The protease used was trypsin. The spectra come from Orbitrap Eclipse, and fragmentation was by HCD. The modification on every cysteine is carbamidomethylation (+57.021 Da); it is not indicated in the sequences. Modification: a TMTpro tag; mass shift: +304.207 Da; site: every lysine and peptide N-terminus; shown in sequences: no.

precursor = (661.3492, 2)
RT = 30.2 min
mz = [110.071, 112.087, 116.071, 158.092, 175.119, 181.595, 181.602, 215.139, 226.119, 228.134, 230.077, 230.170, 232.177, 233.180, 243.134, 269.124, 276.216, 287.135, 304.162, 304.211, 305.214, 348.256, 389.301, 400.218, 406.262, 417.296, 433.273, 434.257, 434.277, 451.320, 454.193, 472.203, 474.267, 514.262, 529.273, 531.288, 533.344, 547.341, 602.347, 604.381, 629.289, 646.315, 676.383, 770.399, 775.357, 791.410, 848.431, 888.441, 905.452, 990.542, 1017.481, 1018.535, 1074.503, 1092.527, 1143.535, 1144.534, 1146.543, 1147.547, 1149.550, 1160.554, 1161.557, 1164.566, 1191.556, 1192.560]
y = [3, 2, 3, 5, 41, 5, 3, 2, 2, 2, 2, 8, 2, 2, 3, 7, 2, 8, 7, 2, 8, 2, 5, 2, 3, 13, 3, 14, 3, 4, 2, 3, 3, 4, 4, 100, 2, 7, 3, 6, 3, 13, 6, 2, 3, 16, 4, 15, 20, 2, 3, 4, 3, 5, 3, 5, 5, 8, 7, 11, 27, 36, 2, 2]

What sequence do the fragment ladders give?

With m/z 661.3492 and charge 2+, the precursor has a neutral mass of 1320.684 Da.

y ladder from the C-terminus, baseline water + proton = 19.018:
y1 175.119: +156.101 = R
y2 304.162: +129.043 = E
y4 474.267: +170.105 = possibly A + V, or G + L/I (order not shown)
y5 531.288: +57.021 = G
y6 646.315: +115.027 = D
y7 775.357: +129.042 = E
y8 888.441: +113.084 = L/I
Last y ion to whole peptide (MH+): 433.25 = E with the terminal +304.21

b series (read from the N-terminus; start 1.007, a proton):
b1 434.257: +433.250 = E with the terminal +304.21
b2 547.341: +113.084 = L/I
b3 676.383: +129.042 = E
b4 791.410: +115.027 = D
b5 848.431: +57.021 = G
b6 905.452: +57.021 = G
b7 1018.535: +113.083 = L/I
From: last b ion; to: whole peptide (MH+ - H2O); difference: 285.15 = possibly E + R, or V + W (order not shown)

The matching sequence is ELEDGGLER, which has a calculated mass of 1320.685 Da. The ladders do not distinguish L from I.

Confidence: almost certain
Interpreted peaks: {"112.087": "imm. R-NH3", "158.092": "y1-NH3+", "175.119": "y1+", "215.139": "int LE-CO", "228.134": "int GGL", "230.077": "int DGG", "243.134": "int LE", "287.135": "y2-NH3+", "304.162": "y2+", "305.214": "tag ion", "400.218": "y3-NH3+", "406.262": "a1+", "434.257": "b1+", "474.267": "y4+", "514.262": "y5-NH3+", "531.288": "y5+", "547.341": "b2+", "629.289": "y6-NH3+", "646.315": "y6+", "676.383": "b3+", "775.357": "y7+", "791.410": "b4+", "848.431": "b5+", "888.441": "y8+", "905.452": "b6+", "990.542": "a7+", "1018.535": "b7+"}